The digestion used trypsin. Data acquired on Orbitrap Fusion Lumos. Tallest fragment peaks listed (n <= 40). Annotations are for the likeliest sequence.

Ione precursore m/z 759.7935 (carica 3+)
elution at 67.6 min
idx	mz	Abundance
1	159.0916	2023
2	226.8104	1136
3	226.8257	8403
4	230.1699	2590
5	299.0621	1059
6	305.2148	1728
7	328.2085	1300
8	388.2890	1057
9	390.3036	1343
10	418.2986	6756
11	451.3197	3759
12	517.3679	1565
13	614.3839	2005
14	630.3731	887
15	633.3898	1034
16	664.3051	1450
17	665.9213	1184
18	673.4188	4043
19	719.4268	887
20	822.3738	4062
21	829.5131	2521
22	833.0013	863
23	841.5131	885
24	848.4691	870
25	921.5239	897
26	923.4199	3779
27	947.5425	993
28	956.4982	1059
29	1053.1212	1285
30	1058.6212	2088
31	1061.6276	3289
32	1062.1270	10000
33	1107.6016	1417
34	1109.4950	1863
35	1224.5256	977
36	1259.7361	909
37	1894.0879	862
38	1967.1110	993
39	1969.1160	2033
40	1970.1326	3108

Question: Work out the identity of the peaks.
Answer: b1 (418.2986), y1 (451.3197), y2 (614.3839), cleaved tag (305.2148), b2 (517.3679), a1 (390.3036), y6^2 (665.9213), b6 (947.5425), b4 (719.4268), y4 (841.5131), b5 (848.4691)

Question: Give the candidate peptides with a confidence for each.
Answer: (tmtpro)-LVSDEVGK(tmtpro)NLYK(tmtpro) (very high)

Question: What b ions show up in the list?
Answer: b1, b2, b4, b5 and b6.